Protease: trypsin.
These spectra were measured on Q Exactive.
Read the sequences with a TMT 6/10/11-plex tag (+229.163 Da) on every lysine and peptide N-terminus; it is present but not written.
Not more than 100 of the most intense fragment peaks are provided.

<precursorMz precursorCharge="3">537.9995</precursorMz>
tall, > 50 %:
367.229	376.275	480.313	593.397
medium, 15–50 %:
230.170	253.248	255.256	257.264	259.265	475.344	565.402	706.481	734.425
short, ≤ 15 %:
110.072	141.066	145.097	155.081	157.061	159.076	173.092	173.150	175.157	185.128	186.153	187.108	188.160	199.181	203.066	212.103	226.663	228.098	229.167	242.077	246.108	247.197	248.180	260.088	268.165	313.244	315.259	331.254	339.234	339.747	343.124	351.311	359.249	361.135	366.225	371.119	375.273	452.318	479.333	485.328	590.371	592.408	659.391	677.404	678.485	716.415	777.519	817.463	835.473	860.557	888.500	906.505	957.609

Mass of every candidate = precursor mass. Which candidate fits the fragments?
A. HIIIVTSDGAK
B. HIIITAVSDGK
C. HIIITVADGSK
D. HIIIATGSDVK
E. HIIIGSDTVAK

HIIIATGSDVK, candidate D. Per candidate, the matched b and y ions number 6 for A, 7 for B, 6 for C, 12 for D and 6 for E.

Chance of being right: 0.99
Fragment assignments: 110.07 = imm. H, 141.07 = internal TG-18, 145.10 = internal AT-28, 155.08 = internal AT-18, 159.08 = internal TG, 173.09 = internal AT, 185.13 = internal IA, 203.07 = internal SD, 228.10 = internal TGS-18, 230.17 = tag ion, 242.08 = internal GSD-18, 246.11 = internal TGS, 260.09 = internal GSD, 339.23 = a1, 359.25 = y1-17, 361.14 = internal TGSD, 367.23 = b1, 376.28 = y1, 452.32 = a2, 475.34 = y2, 480.31 = b2, 565.40 = a3, 590.37 = y3, 593.40 = b3, 659.39 = y4-18, 677.40 = y4, 678.49 = a4, 706.48 = b4, 716.42 = y5-18, 734.43 = y5, 777.52 = b5, 817.46 = y6-18, 835.47 = y6, 860.56 = b6-18, 888.50 = y7-18, 906.51 = y7